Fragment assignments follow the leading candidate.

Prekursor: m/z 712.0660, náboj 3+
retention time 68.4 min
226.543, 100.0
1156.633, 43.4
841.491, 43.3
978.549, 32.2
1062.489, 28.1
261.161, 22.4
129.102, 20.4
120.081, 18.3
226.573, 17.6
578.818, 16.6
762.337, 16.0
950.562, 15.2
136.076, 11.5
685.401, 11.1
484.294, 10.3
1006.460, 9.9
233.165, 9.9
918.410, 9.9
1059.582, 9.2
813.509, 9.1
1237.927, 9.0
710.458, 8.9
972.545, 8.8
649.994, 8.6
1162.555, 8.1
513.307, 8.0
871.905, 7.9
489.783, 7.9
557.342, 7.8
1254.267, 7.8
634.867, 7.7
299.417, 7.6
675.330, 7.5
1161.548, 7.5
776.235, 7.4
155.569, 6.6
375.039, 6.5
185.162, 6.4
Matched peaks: {"557.342": "y5", "685.401": "y6 +Q", "972.545": "y9 +TSV", "1059.582": "y10 +S", "1156.633": "y11 +P", "578.818": "y11^2", "484.294": "b4", "710.458": "b6 +LL", "841.491": "b7 +M", "978.549": "b8 +H", "489.783": "b8^2", "950.562": "a8"}
Best match: RLVDLLMHPSTSVQTPALR - 90%
Mods: none
Precursor error: +1.6 ppm
Backbone bonds with an ion: 8 of 18
Measured neutral mass: 2133.176 Da
Order not fixed by the main ion series: R1-D4, T11-V13, T15-R19

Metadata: The sample is from Fomitopsis pinicola. The digest was prepared with trypsin. The instrument was Orbitrap Exploris 480.